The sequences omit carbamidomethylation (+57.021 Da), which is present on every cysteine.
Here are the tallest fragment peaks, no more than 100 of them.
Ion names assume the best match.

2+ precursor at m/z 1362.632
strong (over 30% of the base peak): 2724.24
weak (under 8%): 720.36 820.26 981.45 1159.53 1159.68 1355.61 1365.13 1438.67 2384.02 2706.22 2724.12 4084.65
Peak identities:
y7: 720.36
y9: 981.45
y21: 2384.02
b10: 1159.53
p: 2724.24
Leading candidate: IVQEQCCAAVLEDNICTSGINMAK, 0.60 or something unlisted, 0.40
Neutral mass: 2723.249 Da

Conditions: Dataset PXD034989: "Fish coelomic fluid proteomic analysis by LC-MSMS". Enzyme: trypsin. MS used: timsTOF Pro.